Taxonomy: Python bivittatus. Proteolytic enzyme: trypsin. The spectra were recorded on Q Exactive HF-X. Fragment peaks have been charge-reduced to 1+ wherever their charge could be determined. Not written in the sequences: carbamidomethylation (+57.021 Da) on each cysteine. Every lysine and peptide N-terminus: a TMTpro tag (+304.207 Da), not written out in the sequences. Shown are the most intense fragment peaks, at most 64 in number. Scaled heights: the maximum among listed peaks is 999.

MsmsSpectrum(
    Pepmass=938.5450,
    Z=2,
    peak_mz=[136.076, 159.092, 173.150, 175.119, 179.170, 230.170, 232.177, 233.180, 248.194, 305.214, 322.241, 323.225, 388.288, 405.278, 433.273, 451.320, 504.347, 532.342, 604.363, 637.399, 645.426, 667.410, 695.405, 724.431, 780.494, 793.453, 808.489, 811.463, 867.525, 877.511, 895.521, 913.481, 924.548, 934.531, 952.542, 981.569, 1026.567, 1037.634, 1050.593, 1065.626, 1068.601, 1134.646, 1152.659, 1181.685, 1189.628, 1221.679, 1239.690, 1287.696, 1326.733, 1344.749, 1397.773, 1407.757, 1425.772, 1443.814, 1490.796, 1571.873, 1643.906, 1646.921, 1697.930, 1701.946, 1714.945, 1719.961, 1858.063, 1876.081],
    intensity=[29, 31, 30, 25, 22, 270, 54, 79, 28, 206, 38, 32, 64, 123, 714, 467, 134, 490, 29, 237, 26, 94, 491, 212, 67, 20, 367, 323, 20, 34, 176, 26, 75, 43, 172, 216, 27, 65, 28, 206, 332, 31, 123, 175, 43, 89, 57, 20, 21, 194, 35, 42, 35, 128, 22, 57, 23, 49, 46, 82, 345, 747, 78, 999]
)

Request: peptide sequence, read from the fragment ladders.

With m/z 938.5450 and charge 2+, the precursor has a neutral mass of 1875.075 Da.

For the y series, read from the C-terminus and start from water plus a proton (19.018):
y1 451.320: +432.302 = K(+304.21)
y2 637.399: +186.079 = W
y3 724.431: +87.032 = S
y4 811.463: +87.032 = S
y5 924.548: +113.085 = L/I
y6 981.569: +57.021 = G
y7 1068.601: +87.032 = S
y8 1181.685: +113.084 = L/I
y9 1344.749: +163.064 = Y
y10 1443.814: +99.065 = V
Last y ion to MH+: 432.27 = Q with the terminal +304.21

b fragments, read from the N-terminus, starting with one proton (1.007):
b1 433.273: +432.266 = Q with the terminal +304.21
b2 532.342: +99.069 = V
b3 695.405: +163.063 = Y
b4 808.489: +113.084 = L/I
b5 895.521: +87.032 = S
b6 952.542: +57.021 = G
b7 1065.626: +113.084 = L/I
b8 1152.659: +87.033 = S
b9 1239.690: +87.031 = S
b10 1425.772: +186.082 = W
Last b -> MH+ - H2O (whole peptide): 432.30 = K(+304.21)

QVYLSGLSSWK is the matched peptide, and its calculated mass is 1875.075 Da. Note that the steps do not separate L from I.

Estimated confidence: firm
Marked peaks:
Y immonium	136.076
W immonium	159.092
tag ion	305.214
a1	405.278
b1	433.273
y1	451.320
a2	504.347
b2	532.342
y2	637.399
a3	667.410
b3	695.405
y3	724.431
a4	780.494
y4-H2O	793.453
b4	808.489
y4	811.463
a5	867.525
b5-H2O	877.511
b5	895.521
y5	924.548
b6-H2O	934.531
b6	952.542
y6	981.569
a7	1037.634
y7-H2O	1050.593
b7	1065.626
y7	1068.601
b8-H2O	1134.646
b8	1152.659
y8	1181.685
b9-H2O	1221.679
b9	1239.690
y9-H2O	1326.733
y9	1344.749
a10	1397.773
b10-H2O	1407.757
b10	1425.772
y10	1443.814
precursor	1876.081